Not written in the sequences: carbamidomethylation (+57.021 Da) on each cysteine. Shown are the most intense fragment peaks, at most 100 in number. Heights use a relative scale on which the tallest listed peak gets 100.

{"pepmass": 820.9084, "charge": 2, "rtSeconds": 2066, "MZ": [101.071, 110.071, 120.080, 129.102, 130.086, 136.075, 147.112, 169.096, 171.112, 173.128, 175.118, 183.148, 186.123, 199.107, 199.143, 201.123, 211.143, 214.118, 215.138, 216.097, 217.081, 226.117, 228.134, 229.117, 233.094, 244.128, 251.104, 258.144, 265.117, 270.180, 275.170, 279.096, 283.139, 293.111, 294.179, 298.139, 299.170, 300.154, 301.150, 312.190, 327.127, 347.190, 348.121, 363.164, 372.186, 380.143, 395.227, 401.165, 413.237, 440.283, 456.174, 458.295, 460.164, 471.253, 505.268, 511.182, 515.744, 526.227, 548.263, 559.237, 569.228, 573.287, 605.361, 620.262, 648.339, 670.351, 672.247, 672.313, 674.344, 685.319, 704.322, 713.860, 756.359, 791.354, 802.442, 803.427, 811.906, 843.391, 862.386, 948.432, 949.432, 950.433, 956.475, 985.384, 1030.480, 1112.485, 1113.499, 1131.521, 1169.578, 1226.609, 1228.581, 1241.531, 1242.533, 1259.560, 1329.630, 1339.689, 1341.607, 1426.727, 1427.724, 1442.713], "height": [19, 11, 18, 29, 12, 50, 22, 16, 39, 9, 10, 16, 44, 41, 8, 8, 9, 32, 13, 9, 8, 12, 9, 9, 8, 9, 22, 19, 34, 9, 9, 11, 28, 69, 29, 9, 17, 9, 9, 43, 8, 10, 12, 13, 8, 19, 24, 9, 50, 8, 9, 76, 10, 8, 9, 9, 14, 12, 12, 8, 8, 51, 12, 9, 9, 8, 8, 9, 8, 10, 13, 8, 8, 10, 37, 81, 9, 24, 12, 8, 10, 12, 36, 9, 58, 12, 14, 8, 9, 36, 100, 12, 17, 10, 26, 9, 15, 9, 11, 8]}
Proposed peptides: {"TPITPTPAASMPAEEK": "90%"}
Calculated mass: 1639.8127 Da
Mass error: -6.4 ppm
Intensity explained: 34%
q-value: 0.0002
Precursor neutral mass: 1639.802 Da
Order taken from the database: T1-P2, P7-A8, P12-E15
Explained peaks:
y1-H2O	129.102
y1-NH3	130.086
y1	147.112
a2	171.112
b2	199.107
y2-H2O	258.144
b3-H2O	294.179
int(PAE)	298.139
int(TPT)	300.154
b3	312.190
b4-H2O	395.227
b4	413.237
y10^2	515.744
y5	573.287
y6	704.322
y7	791.354
prec-H2O^2	811.906
y8	862.386
y10	1030.480
y11	1131.521
y12	1228.581
y13	1329.630
y14	1442.713

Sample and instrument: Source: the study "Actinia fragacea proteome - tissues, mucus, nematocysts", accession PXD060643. Sample origin: Actinia fragacea. Sample conditions: extract: SDT buffer protein extract, trypsin digest. The peptides result from digestion with trypsin. What were the spectra measured on? Q Exactive HF.